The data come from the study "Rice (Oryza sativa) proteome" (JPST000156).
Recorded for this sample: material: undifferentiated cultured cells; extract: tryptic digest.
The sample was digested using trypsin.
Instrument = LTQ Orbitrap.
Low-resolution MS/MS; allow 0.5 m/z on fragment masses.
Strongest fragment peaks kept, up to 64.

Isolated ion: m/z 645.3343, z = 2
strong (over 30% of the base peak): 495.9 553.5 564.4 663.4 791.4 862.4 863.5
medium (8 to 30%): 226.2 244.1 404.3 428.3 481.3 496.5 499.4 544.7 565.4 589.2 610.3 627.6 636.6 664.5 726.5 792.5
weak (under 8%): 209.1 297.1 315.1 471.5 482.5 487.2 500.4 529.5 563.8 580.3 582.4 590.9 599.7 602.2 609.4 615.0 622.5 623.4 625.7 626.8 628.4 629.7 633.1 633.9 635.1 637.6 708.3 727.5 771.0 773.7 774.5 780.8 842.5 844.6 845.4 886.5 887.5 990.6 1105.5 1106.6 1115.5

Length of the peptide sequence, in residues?
The peptide is 11 residues long.

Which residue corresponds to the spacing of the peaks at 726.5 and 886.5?
The step is 160.0; cysteine (C) with carbamidomethylation has residue mass 160.0 and matches it.

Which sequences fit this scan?
LADKAQVC[+57.0215]TQR
Match confidence: firm, 99%
Alternatives: none in contention

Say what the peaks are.
| m/z | ion |
|---|---|
| 404.3 | y3 |
| 428.3 | b4 |
| 481.3 | b5-H2O |
| 495.9 | y8++ |
| 499.4 | b5 |
| 500.4 | b5 13C |
| 553.5 | y9++ |
| 564.4 | y4 |
| 565.4 | y4 13C |
| 589.2 | y10++ |
| 609.4 | b6-H2O |
| 610.3 | b6-NH3 |
| 627.6 | b6 |
| 628.4 | b6 13C |
| 636.6 | p-H2O++ |
| 663.4 | y5 |
| 664.5 | y5 13C |
| 726.5 | b7 |
| 727.5 | b7 13C |
| 791.4 | y6 |
| 792.5 | y6 13C |
| 862.4 | y7 |
| 863.5 | y7 13C |
| 886.5 | b8 |
| 990.6 | y8 |
| 1105.5 | y9 |
| 1106.6 | y9 13C |
| 1115.5 | b10 |

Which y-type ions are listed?
y3, y4, y5, y6, y7, y8, y9 and y10.

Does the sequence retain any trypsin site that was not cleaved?
1 missed: after K4.

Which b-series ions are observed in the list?
b4, b5, b6, b7, b8 and b10.